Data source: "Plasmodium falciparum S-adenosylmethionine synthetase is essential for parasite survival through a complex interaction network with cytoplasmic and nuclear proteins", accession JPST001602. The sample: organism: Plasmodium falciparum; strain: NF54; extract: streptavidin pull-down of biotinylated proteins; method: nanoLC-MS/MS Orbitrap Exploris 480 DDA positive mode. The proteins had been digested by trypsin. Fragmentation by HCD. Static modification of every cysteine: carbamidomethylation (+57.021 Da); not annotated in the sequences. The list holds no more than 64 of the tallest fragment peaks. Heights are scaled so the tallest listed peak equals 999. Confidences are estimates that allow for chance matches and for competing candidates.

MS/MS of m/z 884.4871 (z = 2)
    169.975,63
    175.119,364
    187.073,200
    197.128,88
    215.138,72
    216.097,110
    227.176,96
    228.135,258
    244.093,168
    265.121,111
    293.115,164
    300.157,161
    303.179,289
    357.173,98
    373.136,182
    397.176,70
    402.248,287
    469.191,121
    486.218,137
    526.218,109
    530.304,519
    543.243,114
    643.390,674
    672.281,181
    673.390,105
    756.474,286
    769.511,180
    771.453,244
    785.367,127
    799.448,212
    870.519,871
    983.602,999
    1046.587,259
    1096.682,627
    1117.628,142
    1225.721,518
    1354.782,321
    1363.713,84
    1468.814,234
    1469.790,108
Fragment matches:
| m/z | ion |
|---|---|
| 175.119 | y1+ |
| 303.179 | y2+ |
| 402.248 | y3+ |
| 530.304 | y4+ |
| 643.390 | y5+ |
| 756.474 | y6+ |
| 870.519 | y7+ |
| 983.602 | y8+ |
| 1096.682 | y9+ |
| 1225.721 | y10+ |
| 1354.782 | y11+ |
| 1468.814 | y12+ |
| 187.073 | b2+ |
| 300.157 | b3+ |
| 543.243 | b5+ |
| 672.281 | b6+ |
| 785.367 | b7+ |
| 397.176 | b4-NH3+ |
| 526.218 | b5-NH3+ |
| 216.097 | NE-CO internal |
| 227.176 | LL internal |
| 228.135 | IN internal |
| 244.093 | NE internal |
| 373.136 | NEE internal |
| 486.218 | EINE internal |
Proposed peptide: GEINEELLNIIQVQR 0.99
Theoretical neutral mass: 1766.9527 Da; Precursor error: +3.9 ppm; Share of listed intensity explained: 79%; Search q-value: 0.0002; Measured neutral mass: 1766.960 Da